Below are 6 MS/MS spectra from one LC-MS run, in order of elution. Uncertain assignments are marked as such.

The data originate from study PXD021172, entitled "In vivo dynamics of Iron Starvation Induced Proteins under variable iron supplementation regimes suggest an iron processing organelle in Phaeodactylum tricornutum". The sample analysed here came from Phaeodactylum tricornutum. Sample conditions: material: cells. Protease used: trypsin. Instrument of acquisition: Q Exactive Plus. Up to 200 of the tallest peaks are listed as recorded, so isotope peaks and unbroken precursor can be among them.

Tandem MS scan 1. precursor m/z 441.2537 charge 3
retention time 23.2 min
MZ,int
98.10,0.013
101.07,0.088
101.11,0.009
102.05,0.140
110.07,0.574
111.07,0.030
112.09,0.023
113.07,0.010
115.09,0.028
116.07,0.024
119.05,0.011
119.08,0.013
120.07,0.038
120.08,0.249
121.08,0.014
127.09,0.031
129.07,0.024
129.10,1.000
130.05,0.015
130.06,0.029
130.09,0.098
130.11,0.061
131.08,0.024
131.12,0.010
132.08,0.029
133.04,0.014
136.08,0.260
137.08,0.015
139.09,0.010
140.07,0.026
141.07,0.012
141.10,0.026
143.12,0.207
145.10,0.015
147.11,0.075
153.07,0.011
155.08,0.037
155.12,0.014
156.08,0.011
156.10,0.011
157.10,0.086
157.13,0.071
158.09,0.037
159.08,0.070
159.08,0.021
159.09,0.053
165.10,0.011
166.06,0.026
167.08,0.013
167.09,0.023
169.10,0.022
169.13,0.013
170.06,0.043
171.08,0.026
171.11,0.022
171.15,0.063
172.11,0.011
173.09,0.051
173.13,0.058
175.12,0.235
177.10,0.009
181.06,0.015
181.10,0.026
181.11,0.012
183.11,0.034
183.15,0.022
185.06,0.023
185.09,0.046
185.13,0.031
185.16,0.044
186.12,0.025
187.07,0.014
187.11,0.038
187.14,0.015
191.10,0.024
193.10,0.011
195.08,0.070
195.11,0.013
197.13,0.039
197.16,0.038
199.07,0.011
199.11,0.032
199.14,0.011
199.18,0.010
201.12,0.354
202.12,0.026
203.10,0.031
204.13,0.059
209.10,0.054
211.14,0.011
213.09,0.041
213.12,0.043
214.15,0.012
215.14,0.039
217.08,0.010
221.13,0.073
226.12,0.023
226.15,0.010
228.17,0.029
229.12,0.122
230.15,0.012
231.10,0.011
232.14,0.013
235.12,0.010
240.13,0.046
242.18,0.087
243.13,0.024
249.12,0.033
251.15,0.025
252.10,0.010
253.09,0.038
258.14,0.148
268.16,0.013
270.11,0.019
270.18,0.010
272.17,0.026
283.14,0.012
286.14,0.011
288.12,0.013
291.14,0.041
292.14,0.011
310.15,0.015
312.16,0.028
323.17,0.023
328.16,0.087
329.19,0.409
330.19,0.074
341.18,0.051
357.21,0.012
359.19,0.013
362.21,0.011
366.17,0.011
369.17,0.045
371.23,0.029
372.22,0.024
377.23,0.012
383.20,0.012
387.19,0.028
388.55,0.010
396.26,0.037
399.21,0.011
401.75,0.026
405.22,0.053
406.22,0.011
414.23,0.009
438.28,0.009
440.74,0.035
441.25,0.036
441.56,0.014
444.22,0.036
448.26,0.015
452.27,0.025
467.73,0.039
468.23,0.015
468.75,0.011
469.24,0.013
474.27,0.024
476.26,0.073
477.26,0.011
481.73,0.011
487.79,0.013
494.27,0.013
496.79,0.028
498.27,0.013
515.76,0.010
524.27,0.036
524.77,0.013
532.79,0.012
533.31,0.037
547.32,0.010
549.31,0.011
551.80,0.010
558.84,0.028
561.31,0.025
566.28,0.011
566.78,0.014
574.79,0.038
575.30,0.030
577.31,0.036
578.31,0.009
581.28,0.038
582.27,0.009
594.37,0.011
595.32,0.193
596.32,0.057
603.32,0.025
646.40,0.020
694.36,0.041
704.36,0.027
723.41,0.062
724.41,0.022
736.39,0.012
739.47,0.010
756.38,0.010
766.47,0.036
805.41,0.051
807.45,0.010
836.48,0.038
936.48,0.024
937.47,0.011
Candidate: GVVKEILHDPGR at M+2
Match confidence: almost certain
Modifications: none
Calculated mass: 1318.7357 Da
Explained intensity: 34%
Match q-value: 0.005
Taxon: Phaeodactylum tricornutum
Precursor neutral mass: 1320.739 Da (M+2 peak)
Residues whose order the peaks leave open: G1-V2
Fragment ions: imm(K) = 101.11, imm(E) = 102.05, imm(H) = 110.07, imm(H) 13C = 111.07, imm(R-17) = 112.09, a2 = 129.10, b2-18 = 139.09, b2 = 157.10, y1-17 = 158.09, y3(2+) = 165.10, y1 = 175.12, a3 = 228.17, y2 = 232.14, DPG internal = 270.11, y5(2+) = 291.14, y3-17 = 312.16, y3 = 329.19, y3 13C = 330.19, VKE internal = 357.21, LHD internal = 366.17, KEI internal = 371.23, y10(3+) = 388.55, y4 = 444.22, y8(2+) = 468.75, y9(2+) = 532.79, y5 = 581.28, y5 13C = 582.27, y6 = 694.36, b7 = 739.47, y7 = 807.45, y8 = 936.48

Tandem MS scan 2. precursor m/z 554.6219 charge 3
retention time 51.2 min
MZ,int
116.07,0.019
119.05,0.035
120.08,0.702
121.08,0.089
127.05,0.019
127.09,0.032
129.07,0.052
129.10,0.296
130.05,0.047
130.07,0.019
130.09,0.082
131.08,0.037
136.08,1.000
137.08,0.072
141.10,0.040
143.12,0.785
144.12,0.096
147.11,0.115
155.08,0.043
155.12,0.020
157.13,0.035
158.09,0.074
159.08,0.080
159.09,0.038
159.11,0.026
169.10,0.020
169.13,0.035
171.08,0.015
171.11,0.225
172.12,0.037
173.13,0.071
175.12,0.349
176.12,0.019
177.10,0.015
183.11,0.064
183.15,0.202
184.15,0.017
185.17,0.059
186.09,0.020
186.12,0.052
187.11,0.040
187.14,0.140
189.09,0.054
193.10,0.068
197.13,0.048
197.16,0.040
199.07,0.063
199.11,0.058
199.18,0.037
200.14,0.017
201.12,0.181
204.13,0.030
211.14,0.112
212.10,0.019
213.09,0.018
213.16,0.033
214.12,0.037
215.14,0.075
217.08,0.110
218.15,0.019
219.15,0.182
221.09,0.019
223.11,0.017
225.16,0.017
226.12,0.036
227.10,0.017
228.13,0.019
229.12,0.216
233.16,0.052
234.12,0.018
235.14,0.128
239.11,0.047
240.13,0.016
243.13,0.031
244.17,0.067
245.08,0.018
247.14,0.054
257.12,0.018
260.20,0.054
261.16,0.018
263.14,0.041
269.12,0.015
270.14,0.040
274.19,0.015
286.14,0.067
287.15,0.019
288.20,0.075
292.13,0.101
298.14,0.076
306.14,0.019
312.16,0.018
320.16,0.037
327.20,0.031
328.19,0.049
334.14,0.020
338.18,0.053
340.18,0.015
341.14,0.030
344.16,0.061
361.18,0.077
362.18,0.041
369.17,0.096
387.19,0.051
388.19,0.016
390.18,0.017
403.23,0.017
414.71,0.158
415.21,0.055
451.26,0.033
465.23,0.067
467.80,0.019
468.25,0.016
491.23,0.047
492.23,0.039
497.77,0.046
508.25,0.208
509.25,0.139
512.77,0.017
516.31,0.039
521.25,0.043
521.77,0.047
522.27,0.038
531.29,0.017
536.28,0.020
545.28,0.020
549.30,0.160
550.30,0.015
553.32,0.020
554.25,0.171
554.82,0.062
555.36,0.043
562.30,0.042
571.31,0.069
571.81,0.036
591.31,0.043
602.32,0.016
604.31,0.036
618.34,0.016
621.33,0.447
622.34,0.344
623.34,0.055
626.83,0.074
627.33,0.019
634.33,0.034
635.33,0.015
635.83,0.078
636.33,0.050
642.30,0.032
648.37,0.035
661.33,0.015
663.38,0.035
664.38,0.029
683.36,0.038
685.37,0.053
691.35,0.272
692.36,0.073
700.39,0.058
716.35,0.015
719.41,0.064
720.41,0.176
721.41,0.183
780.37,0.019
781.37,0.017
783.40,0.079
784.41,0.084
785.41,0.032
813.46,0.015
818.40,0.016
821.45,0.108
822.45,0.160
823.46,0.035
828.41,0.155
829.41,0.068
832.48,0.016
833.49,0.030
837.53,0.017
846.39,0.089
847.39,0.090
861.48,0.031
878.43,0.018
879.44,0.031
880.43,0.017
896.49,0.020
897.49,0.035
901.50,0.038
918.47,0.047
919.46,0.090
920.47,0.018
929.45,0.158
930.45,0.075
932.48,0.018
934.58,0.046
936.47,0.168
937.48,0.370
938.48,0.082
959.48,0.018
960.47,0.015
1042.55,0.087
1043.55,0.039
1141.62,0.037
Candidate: AGYVEVLTHGLC[+57.0215]SVR at M+1
Match confidence: almost certain
Modifications: carbamidomethylation on C12
Calculated mass: 1659.8403 Da
Explained intensity: 24%
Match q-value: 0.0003
Taxon: Phaeodactylum tricornutum
Precursor neutral mass: 1660.844 Da (M+1 peak)
Residues whose order the peaks leave open: A1-G2, C12-S13
Fragment ions: b2 = 129.07, imm(Y) = 136.08, imm(Y) 13C = 137.08, y1-17 = 158.09, y1 = 175.12, y1 13C = 176.12, y2 = 274.19, b3 = 292.13, GYV internal = 320.16, VEV internal = 328.19, y7(2+) = 414.71, y7(2+) 13C = 415.21, y8(2+) = 465.23, y9-18(2+) = 512.77, y4 = 521.25, y9(2+) = 521.77, y9(2+) 13C = 522.27, y10-18(2+) = 562.30, y10(2+) = 571.31, y10(2+) 13C = 571.81, y11-18(2+) = 626.83, y11-18(2+) 13C = 627.33, y5 = 634.33, y5 13C = 635.33, y11(2+) = 635.83, y11(2+) 13C = 636.33, y12(2+) = 685.37, y6 = 691.35, y6 13C = 692.36, y7 = 828.41, y8 = 929.45, y8 13C = 930.45, y9 = 1042.55, y9 13C = 1043.55, y10 = 1141.62

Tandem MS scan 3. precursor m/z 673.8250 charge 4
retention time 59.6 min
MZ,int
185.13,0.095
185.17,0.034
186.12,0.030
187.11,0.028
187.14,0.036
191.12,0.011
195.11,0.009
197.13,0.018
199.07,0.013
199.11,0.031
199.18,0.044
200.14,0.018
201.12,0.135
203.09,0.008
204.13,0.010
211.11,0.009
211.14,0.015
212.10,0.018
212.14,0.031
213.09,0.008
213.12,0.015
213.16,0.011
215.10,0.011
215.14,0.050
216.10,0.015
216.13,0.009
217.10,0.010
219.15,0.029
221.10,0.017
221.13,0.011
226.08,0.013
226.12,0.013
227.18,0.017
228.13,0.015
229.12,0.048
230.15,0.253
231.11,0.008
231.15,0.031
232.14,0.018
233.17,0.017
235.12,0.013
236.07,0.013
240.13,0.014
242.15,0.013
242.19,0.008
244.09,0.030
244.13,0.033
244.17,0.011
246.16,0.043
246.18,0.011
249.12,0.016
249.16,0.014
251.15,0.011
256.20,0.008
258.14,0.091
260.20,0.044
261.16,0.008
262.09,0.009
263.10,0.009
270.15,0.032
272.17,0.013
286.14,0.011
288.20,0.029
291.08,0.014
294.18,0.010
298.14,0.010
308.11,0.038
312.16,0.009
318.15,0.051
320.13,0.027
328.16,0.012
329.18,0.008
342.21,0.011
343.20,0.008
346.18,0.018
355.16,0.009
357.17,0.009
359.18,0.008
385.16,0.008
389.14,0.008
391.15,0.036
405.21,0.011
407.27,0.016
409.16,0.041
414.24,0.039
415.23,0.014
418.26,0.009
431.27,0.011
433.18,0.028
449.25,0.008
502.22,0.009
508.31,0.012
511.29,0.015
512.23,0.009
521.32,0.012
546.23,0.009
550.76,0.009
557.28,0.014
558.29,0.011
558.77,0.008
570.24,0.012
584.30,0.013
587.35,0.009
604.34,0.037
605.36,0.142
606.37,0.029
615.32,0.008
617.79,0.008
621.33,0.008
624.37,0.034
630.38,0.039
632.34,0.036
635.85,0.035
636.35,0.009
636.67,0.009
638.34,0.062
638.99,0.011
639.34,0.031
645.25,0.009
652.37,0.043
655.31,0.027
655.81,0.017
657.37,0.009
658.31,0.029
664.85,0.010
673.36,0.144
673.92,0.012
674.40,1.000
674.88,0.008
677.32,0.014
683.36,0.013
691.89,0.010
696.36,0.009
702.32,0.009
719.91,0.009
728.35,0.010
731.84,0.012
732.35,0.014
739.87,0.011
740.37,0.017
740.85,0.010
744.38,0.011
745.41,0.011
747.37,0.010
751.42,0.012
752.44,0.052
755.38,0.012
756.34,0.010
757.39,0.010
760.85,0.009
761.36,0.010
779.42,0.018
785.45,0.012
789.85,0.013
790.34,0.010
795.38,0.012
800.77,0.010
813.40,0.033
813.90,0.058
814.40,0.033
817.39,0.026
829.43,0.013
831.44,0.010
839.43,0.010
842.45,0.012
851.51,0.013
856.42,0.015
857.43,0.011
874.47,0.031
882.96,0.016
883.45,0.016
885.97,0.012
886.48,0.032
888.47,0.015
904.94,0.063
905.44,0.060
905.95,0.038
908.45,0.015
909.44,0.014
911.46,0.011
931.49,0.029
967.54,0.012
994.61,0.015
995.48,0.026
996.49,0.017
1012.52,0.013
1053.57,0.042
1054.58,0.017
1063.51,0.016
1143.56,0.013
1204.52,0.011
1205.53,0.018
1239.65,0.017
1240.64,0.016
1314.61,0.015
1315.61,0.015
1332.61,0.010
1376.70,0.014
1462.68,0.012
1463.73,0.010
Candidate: KDAVPLM[+15.9949]TLN[+0.9840]EFGDFSEEEFKAR at M+2
Match confidence: more likely than not
Lower-ranked matches: KDAVPLM[+15.9949]TLNEFGDFSEEEFKAR at M+3, less likely
Deamidation and a 13C precursor both add about 1 Da.
Taxon: Phaeodactylum tricornutum
Precursor neutral mass: 2691.271 Da (M+2 peak)
Fragment ions, taking the likeliest candidate: b4-17(2+) = 199.11, a2 = 216.13, b2-18 = 226.12, b2 = 244.13, y2 = 246.16, b3-17 = 298.14, b4 = 414.24, b5 = 511.29, y4 = 521.32, b6 = 624.37, y7 = 908.45, b9-18 = 967.54, y8 = 995.48, y8 13C = 996.49, y11 = 1314.61, y11 13C = 1315.61

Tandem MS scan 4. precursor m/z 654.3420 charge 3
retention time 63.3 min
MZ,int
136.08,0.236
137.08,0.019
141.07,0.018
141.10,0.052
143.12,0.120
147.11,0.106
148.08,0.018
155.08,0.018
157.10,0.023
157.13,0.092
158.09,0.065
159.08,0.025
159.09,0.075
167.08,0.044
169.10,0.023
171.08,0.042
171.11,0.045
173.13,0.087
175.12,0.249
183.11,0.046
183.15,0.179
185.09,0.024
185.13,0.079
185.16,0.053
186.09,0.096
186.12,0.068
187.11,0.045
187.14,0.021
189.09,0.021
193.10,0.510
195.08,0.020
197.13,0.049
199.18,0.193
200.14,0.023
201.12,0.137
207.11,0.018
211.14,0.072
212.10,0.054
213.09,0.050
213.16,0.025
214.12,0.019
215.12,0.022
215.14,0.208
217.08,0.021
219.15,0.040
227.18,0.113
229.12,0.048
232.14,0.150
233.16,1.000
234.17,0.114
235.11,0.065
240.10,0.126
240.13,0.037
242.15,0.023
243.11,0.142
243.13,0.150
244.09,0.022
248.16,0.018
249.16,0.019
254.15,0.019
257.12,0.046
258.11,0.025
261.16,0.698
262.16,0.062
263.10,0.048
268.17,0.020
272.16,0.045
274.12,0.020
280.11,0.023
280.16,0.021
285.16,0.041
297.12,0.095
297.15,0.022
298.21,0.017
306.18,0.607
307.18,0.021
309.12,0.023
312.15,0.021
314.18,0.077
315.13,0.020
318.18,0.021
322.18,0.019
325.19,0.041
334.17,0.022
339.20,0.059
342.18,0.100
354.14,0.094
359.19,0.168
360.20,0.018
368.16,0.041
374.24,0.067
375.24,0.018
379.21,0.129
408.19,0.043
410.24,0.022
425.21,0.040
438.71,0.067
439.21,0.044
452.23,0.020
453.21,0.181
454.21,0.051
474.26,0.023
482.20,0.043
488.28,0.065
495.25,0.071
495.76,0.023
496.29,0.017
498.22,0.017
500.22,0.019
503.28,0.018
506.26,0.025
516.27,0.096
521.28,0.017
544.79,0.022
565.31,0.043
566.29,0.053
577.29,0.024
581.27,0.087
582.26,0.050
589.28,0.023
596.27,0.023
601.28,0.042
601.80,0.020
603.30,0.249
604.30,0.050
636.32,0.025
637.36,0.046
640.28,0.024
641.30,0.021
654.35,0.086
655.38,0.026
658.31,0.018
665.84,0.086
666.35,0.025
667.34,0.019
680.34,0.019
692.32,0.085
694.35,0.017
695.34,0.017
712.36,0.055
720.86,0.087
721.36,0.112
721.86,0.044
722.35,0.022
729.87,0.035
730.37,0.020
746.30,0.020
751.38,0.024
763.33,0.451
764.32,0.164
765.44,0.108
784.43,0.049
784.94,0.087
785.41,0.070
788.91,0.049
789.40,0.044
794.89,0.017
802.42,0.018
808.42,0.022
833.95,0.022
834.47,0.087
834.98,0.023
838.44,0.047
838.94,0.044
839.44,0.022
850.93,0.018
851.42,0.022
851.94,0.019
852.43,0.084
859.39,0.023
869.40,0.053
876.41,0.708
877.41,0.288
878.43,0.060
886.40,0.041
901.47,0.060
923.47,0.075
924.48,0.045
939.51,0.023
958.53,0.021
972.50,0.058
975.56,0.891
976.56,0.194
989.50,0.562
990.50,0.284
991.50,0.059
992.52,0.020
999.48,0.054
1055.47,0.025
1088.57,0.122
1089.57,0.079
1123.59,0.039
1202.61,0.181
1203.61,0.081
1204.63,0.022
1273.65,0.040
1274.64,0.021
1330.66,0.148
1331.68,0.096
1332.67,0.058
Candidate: FLLEQGANVILC[+57.0215]SHFGR
Match confidence: almost certain
Modifications: carbamidomethylation on C12
Calculated mass: 1959.9989 Da
Explained intensity: 50%
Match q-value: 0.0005
Taxon: Phaeodactylum tricornutum
Precursor neutral mass: 1960.004 Da
Residues whose order the peaks leave open: F1-L2
Fragment ions: y1-17 = 158.09, y1 = 175.12, VI-28 internal = 185.16, QG internal = 186.09, NV-28 internal = 186.12, LL-28 internal = 199.18, VI internal = 213.16, NV internal = 214.12, LE-28 internal = 215.14, LL internal = 227.18, y2 = 232.14, a2 = 233.16, a2 13C = 234.17, EQ-18 internal = 240.10, GAN internal = 243.11, LE internal = 243.13, QGA internal = 257.12, EQ internal = 258.11, b2 = 261.16, b2 13C = 262.16, LC[+57.0215] internal = 274.12, ANV internal = 285.16, EQG-18 internal = 297.12, EQG internal = 315.13, GANV internal = 342.18, b3 = 374.24, y3 = 379.21, y7(2+) = 438.71, y7(2+) 13C = 439.21, y8(2+) = 495.25, y8(2+) 13C = 495.76, b4 = 503.28, y4 = 516.27, y9(2+) = 544.79, y5 = 603.30, y5 13C = 604.30, y12(2+) = 665.84, y12(2+) 13C = 666.35, y13-18(2+) = 720.86, y13-18(2+) 13C = 721.36, y13-18(2+) 13C2 = 721.86, y13(2+) = 729.87, y13(2+) 13C = 730.37, y6-17 = 746.30, y6 = 763.33, y6 13C = 764.32, y15(2+) = 850.93, y15(2+) 13C = 851.42, y7-17 = 859.39, y7 = 876.41, y7 13C = 877.41, y8 = 989.50, y8 13C = 990.50, y8 13C2 = 991.50, y9 = 1088.57, y9 13C = 1089.57, y10 = 1202.61, y10 13C = 1203.61, y11 = 1273.65, y12 = 1330.66

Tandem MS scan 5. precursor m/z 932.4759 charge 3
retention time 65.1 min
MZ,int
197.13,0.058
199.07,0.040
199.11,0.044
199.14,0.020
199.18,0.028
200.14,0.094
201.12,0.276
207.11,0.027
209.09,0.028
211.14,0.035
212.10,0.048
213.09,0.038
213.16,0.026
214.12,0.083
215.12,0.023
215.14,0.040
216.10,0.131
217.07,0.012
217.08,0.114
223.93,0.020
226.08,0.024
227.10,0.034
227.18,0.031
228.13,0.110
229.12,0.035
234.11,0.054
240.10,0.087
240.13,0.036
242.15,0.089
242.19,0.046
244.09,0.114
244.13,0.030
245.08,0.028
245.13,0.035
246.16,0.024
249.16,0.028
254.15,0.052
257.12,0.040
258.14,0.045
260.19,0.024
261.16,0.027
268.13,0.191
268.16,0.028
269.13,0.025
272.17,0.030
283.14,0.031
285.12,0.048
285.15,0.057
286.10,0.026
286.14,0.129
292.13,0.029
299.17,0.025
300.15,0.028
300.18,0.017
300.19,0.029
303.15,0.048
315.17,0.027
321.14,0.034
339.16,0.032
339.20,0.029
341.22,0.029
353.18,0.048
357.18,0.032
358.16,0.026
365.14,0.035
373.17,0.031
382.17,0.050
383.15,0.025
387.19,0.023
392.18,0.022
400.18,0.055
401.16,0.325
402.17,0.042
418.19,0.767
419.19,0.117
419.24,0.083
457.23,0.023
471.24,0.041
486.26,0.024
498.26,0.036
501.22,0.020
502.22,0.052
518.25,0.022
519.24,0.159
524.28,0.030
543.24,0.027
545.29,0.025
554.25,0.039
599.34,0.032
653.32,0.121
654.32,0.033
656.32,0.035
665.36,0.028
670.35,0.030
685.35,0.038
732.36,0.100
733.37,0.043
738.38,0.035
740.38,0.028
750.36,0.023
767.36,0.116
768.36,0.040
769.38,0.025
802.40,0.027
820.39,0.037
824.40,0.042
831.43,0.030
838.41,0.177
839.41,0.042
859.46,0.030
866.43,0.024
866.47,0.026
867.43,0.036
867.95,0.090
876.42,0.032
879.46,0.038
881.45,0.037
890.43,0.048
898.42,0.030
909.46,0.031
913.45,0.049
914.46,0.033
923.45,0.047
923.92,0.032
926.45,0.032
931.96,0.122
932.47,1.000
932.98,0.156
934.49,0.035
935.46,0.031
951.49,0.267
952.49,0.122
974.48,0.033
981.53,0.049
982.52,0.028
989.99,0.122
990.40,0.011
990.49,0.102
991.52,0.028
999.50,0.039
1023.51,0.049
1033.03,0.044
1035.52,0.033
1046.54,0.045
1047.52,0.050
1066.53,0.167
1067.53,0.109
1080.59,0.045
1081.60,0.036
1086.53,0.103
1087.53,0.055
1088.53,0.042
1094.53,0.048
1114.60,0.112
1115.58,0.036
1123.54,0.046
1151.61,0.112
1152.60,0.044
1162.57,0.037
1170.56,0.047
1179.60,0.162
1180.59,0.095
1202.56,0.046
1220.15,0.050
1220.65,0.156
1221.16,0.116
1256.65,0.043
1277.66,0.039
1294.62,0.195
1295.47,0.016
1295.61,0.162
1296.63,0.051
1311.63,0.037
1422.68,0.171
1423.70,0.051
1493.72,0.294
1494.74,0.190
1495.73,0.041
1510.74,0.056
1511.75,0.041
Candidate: TVVTDHNAIDLDQAKIEDLLATPSTD
Match confidence: highly likely
Modifications: none
Calculated mass: 2794.3872 Da
Explained intensity: 41%
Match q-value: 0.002
Taxon: Phaeodactylum tricornutum
Precursor neutral mass: 2794.406 Da
Residues whose order the peaks leave open: T1-V2, T4-H6, K15-I16, E17-D18, L20-D26
Fragment ions: b2 = 201.12, y2-18 = 217.08, TPS-18 internal = 268.13, TPS internal = 286.14, NAI internal = 299.17, AID internal = 300.15, b3 = 300.19, LDQ internal = 357.18, IED internal = 358.16, TPST internal = 387.19, y4-18 = 401.16, y4-18 13C = 402.17, IDLD internal = 457.23, IEDL internal = 471.24, KIED internal = 486.26, b5-18 = 498.26, y5-18 = 502.22, b6 = 653.32, b6 13C = 654.32, b7 = 767.36, b15-18(2+) = 802.40, b8-18 = 820.39, b8 = 838.41, b8 13C = 839.41, b16(2+) = 867.95, prec-18(3+) = 926.45, prec(3+) = 932.47, b9 = 951.49, b9 13C = 952.49, b18(2+) = 989.99, b18(2+) 13C = 990.49, b19(2+) = 1046.54, b10 = 1066.53, b10 13C = 1067.53, b11-17 = 1162.57, b11 = 1179.60, b12 = 1294.62, b12 13C = 1295.61, b13 = 1422.68, b14 = 1493.72

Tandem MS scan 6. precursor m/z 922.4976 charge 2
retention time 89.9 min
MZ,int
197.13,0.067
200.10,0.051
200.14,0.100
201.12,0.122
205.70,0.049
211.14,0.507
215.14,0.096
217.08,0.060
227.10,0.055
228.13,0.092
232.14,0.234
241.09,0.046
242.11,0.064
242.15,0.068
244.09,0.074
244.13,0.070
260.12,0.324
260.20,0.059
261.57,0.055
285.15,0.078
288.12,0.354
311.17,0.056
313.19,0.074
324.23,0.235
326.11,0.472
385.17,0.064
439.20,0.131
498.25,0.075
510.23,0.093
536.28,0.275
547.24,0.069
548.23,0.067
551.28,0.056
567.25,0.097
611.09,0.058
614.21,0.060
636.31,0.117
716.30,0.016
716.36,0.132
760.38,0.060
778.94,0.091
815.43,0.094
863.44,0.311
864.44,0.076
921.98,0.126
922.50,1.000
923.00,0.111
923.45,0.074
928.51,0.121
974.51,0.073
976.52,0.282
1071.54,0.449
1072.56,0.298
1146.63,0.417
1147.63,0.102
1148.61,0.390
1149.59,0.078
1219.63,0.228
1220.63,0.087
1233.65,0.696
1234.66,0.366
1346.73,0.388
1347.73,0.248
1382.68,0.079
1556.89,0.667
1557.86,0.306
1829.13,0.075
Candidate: TE[+57.0215]PILSGLLQVFQEGR
Match confidence: about even
Lower-ranked matches: [+57.0215]-TEPILSGLLQVFQEGR, less likely
These differ only in where the modification sits.
Precursor neutral mass: 1842.981 Da
Fragment ions, taking the likeliest candidate: QV-28 internal = 200.14, LS internal = 201.12, PI internal = 211.14, QV internal = 228.13, y2 = 232.14, LQ internal = 242.15, a2 = 260.12, b2 = 288.12, PIL internal = 324.23, b3 = 385.17, b4 = 498.25, y5 = 636.31, y14(2+) = 778.94, y7 = 863.44, y7 13C = 864.44, prec(2+) = 922.50, prec(2+) 13C = 923.00, y8 = 976.52, y9-17 = 1072.56, y10 = 1146.63, y10 13C = 1147.63, y11 = 1233.65, y11 13C = 1234.66, y12 = 1346.73, y12 13C = 1347.73, y14 = 1556.89